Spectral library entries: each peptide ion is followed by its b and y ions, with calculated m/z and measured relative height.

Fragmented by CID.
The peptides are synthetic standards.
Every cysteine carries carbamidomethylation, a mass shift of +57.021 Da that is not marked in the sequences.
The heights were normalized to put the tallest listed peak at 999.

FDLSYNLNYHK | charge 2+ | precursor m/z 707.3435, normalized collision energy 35
(263.103 122) (b2)
(284.172 53) (y2)
(337.685 2) (y5(2+))
(376.187 70) (b3)
(394.706 4) (y6(2+))
(447.235 84) (y3)
(463.219 57) (b4)
(476.238 38) (y7(2+))
(519.754 144) (y8(2+))
(561.278 215) (y4)
(576.296 999) (y9(2+))
(626.282 45) (b5)
(633.809 180) (y10(2+))
(634.291 180) (b10(2+))
(674.362 215) (y5)
(740.325 38) (b6)
(788.405 425) (y6)
(853.409 49) (b7)
(951.468 493) (y7)
(967.452 35) (b8)
(1038.500 517) (y8)
(1130.515 44) (b9)
(1151.584 120) (y9)
(1266.611 27) (y10)
(1267.574 159) (b10)

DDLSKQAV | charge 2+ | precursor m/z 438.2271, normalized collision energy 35
(189.123 134) (y2)
(223.142 2) (y4(2+))
(231.061 292) (b2)
(280.140 5) (b5(2+))
(317.182 70) (y3)
(323.200 216) (y6(2+))
(344.145 411) (b3)
(344.169 411) (b6(2+))
(379.688 406) (b7(2+))
(380.714 52) (y7(2+))
(431.177 156) (b4)
(445.277 212) (y4)
(532.309 999) (y5)
(559.272 66) (b5)
(645.393 539) (y6)
(687.331 227) (b6)
(758.368 755) (b7)
(760.420 8) (y7)

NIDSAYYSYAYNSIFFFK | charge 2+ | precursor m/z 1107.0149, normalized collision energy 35
(343.161 46) (b3)
(430.193 45) (b4)
(441.250 240) (y3)
(501.230 119) (b5)
(588.318 530) (y4)
(650.324 57) (y10(2+))
(664.294 299) (b6)
(701.402 184) (y5)
(775.372 121) (y12(2+))
(788.434 293) (y6)
(827.357 324) (b7)
(856.903 53) (y13(2+))
(892.422 27) (y14(2+))
(902.477 580) (y7)
(914.389 230) (b8)
(993.451 297) (y16(2+))
(1065.540 808) (y8)
(1077.452 345) (b9)
(1136.578 798) (y9)
(1148.490 216) (b10)
(1299.641 574) (y10)
(1311.553 209) (b11)
(1386.673 999) (y11)
(1425.596 107) (b12)
(1512.628 81) (b13)
(1549.736 859) (y12)
(1625.712 206) (b14)
(1712.800 327) (y13)
(1772.780 83) (b15)
(1783.837 45) (y14)
(1870.869 37) (y15)
(1919.849 81) (b16)
(1985.896 42) (y16)

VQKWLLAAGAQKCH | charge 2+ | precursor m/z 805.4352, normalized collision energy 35
(228.134 11) (b2)
(316.107 110) (y2)
(356.229 74) (b3)
(386.182 27) (y7(2+))
(420.261 122) (b7(2+))
(444.202 127) (y3)
(478.243 2) (y9(2+))
(484.290 45) (b9(2+))
(534.785 23) (y10(2+))
(542.309 515) (b4)
(572.261 81) (y4)
(643.298 186) (y5)
(647.885 63) (b12(2+))
(655.393 552) (b5)
(691.872 999) (y12(2+))
(700.320 849) (y6)
(727.900 151) (b13(2+))
(755.901 122) (y13(2+))
(768.477 481) (b6)
(771.357 749) (y7)
(839.514 293) (b7)
(842.394 993) (y8)
(910.551 459) (b8)
(955.478 924) (y9)
(967.572 117) (b9)
(1038.609 141) (b10)
(1068.562 655) (y10)
(1166.668 221) (b11)
(1254.641 660) (y11)
(1294.763 211) (b12)
(1382.736 153) (y12)
(1454.794 218) (b13)

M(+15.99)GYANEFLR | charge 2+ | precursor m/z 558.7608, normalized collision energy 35
(175.119 84) (y1)
(205.064 128) (b2)
(288.203 121) (y2)
(368.127 522) (b3)
(375.201 23) (y6(2+))
(435.271 248) (y3)
(439.165 108) (b4)
(456.732 56) (y7(2+))
(485.243 2) (y8(2+))
(553.208 5) (b5)
(564.314 100) (y4)
(678.357 421) (y5)
(682.250 45) (b6)
(749.394 999) (y6)
(829.319 25) (b7)
(912.457 188) (y7)
(942.403 56) (b8)
(969.479 84) (y8)

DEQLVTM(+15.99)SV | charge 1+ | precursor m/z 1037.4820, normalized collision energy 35
(352.154 16) (y3)
(373.135 135) (b3)
(453.201 305) (y4)
(486.219 369) (b4)
(552.270 208) (y5)
(585.288 928) (b5)
(665.354 167) (y6)
(686.336 391) (b6)
(793.412 169) (y7)
(833.371 963) (b7)
(920.403 999) (b8)
(922.455 26) (y8)

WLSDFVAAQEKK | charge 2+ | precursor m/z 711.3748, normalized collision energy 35
(275.208 62) (y2)
(300.171 163) (b2)
(387.203 73) (b3)
(387.229 73) (y7(2+))
(404.250 47) (y3)
(460.764 26) (y8(2+))
(502.230 116) (b4)
(518.277 42) (y9(2+))
(532.309 51) (y4)
(561.793 487) (y10(2+))
(603.346 263) (y5)
(618.335 233) (y11(2+))
(638.322 15) (b11(2+))
(649.298 69) (b5)
(674.383 589) (y6)
(748.366 101) (b6)
(773.452 268) (y7)
(819.404 85) (b7)
(890.441 72) (b8)
(920.520 364) (y8)
(1018.499 36) (b9)
(1035.547 158) (y9)
(1122.579 999) (y10)
(1147.542 98) (b10)
(1235.663 27) (y11)
(1275.637 105) (b11)

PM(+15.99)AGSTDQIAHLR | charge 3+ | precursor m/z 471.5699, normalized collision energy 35
(175.119 72) (y1)
(213.135 92) (y3(2+))
(245.095 159) (b2)
(248.653 115) (y4(2+))
(288.203 149) (y2)
(305.195 89) (y5(2+))
(316.133 51) (b3)
(369.224 154) (y6(2+))
(373.154 47) (b4)
(425.262 400) (y3)
(426.738 157) (y7(2+))
(460.186 190) (b5)
(477.262 18) (y8(2+))
(496.299 999) (y4)
(520.778 29) (y9(2+))
(549.289 143) (y10(2+))
(561.234 45) (b6)
(563.253 100) (b11(2+))
(584.807 536) (y11(2+))
(609.383 327) (y5)
(619.795 43) (b12(2+))
(658.325 350) (y12(2+))
(676.261 274) (b7)
(737.442 62) (y6)
(804.319 321) (b8)
(852.469 13) (y7)
(917.403 35) (b9)
(953.516 7) (y8)
(988.440 20) (b10)
(1040.548 2) (y9)
(1097.570 4) (y10)
(1125.499 1) (b11)
(1168.607 1) (y11)

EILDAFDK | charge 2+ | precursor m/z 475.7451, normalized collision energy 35
(147.113 47) (y1)
(243.134 62) (b2)
(262.140 313) (y2)
(298.140 1) (y5(2+))
(354.682 570) (y6(2+))
(356.218 14) (b3)
(409.208 570) (y3)
(411.224 3) (y7(2+))
(480.245 159) (y4)
(542.282 4) (b5)
(595.272 999) (y5)
(689.350 5) (b6)
(708.356 470) (y6)
(804.377 4) (b7)
(821.440 1) (y7)

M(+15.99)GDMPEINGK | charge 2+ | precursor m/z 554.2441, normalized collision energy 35
(204.134 69) (y2)
(205.064 107) (b2)
(318.177 140) (y3)
(320.091 340) (b3)
(329.182 38) (y6(2+))
(394.702 30) (y7(2+))
(431.261 97) (y4)
(451.132 325) (b4)
(452.216 70) (y8(2+))
(560.304 32) (y5)
(657.357 999) (y6)
(677.227 112) (b6)
(788.397 274) (y7)
(790.311 104) (b7)
(903.424 106) (y8)
(904.354 68) (b8)
(960.445 156) (y9)
(961.375 83) (b9)

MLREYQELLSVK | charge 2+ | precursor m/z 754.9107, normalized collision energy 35
(245.132 17) (b2)
(246.181 88) (y2)
(333.213 424) (y3)
(401.233 122) (b3)
(408.745 4) (y7(2+))
(411.202 19) (b6(2+))
(446.297 205) (y4)
(475.724 133) (b7(2+))
(530.276 81) (b4)
(532.266 365) (b8(2+))
(554.798 9) (y9(2+))
(559.381 450) (y5)
(588.808 120) (b9(2+))
(632.324 238) (b10(2+))
(632.848 238) (y10(2+))
(681.858 31) (b11(2+))
(688.424 101) (y6)
(689.390 73) (y11(2+))
(693.339 98) (b5)
(816.483 63) (y7)
(821.397 247) (b6)
(950.440 933) (b7)
(979.546 131) (y8)
(1063.524 758) (b8)
(1108.589 164) (y9)
(1176.608 999) (b9)
(1263.640 552) (b10)
(1264.690 322) (y10)
(1362.709 639) (b11)
(1377.774 1) (y11)

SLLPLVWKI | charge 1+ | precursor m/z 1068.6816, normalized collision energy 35
(314.207 12) (b3)
(411.260 34) (b4)
(446.276 265) (y3)
(524.344 149) (b5)
(545.345 137) (y4)
(623.413 515) (b6)
(658.429 5) (y5)
(755.481 999) (y6)
(809.492 592) (b7)
(868.565 199) (y7)
(937.587 221) (b8)
(981.650 4) (y8)

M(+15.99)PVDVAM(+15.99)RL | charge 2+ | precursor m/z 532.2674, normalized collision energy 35
(245.095 283) (b2)
(288.203 136) (y2)
(303.176 28) (y5(2+))
(344.164 386) (b3)
(410.223 99) (y7(2+))
(435.238 311) (y3)
(458.750 171) (y8(2+))
(459.191 251) (b4)
(466.720 556) (b8(2+))
(506.276 842) (y4)
(558.259 119) (b5)
(605.344 302) (y5)
(629.296 59) (b6)
(720.371 999) (y6)
(776.332 28) (b7)
(819.439 429) (y7)
(916.492 103) (y8)
(932.433 21) (b8)

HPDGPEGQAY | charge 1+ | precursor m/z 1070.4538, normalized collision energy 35
(350.146 7) (b3)
(381.177 28) (y3)
(407.167 7) (b4)
(438.198 36) (y4)
(504.220 8) (b5)
(567.241 52) (y5)
(633.263 40) (b6)
(664.294 104) (y6)
(690.284 21) (b7)
(721.315 999) (y7)
(818.343 149) (b8)
(836.342 523) (y8)
(889.380 130) (b9)
(933.395 689) (y9)